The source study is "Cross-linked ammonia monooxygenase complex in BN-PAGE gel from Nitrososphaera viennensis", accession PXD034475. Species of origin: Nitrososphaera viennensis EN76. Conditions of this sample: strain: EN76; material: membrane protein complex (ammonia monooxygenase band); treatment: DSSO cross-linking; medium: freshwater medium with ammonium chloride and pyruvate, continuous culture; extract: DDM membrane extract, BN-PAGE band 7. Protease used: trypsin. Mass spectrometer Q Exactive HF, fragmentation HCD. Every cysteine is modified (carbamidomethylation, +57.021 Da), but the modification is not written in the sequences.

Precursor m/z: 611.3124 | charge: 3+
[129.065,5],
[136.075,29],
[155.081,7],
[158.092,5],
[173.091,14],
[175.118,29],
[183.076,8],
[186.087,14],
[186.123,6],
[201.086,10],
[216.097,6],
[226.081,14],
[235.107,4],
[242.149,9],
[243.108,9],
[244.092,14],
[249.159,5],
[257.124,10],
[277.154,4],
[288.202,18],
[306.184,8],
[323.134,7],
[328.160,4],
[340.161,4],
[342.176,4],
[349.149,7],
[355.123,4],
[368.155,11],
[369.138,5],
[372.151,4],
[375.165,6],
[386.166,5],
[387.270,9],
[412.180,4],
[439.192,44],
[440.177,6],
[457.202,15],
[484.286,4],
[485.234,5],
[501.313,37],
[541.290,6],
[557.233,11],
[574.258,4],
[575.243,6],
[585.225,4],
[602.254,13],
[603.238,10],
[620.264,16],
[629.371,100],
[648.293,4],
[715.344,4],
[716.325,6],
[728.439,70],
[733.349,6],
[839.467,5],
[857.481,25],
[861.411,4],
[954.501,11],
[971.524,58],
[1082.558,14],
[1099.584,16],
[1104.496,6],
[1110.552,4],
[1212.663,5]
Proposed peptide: EAANAYLQNEVQNVIR
Match confidence: near certain
Modified residues: none; Calculated mass: 1830.9224 Da; Bonds covered: 13 of 15; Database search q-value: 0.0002; Order not fixed by the main ion series: E1-A2, A3-N4
Fragment matches: y5 at 629.371; y6 at 728.439; y8 at 971.524; b5-H2O at 439.192; y4 at 501.313; y1 at 175.118; immonium Y at 136.075; y7 at 857.481; y2 at 288.202; y9 at 1099.584; b6 at 620.264; b5 at 457.202; internal-AN at 186.087; internal-NE-H2O at 226.081; y9-NH3 at 1082.558; a2 at 173.091; internal-NE at 244.092; b6-H2O at 602.254; b4-H2O at 368.155; y8-NH3 at 954.501; b2 at 201.086; b6-NH3 at 603.238; internal-AAN at 257.124; internal-LQ at 242.149; y3 at 387.270; internal-QN at 243.108; b2-H2O at 183.076; internal-NAY at 349.149; y9-H2O++ at 541.290; b5-NH3 at 440.177; b7-NH3 at 716.325; b10 at 1104.496; internal-NE-CO at 216.097; b7 at 733.349; b4 at 386.166; y7-H2O at 839.467; y10 at 1212.663; y1-NH3 at 158.092; internal-YL-CO at 249.159; internal-LQNE at 485.234; b4-NH3 at 369.138; internal-AY at 235.107; internal-VQN at 342.176; internal-QNE at 372.151; b8 at 861.411; b7-H2O at 715.344; y4-NH3 at 484.286; internal-YL at 277.154; internal-AANA at 328.160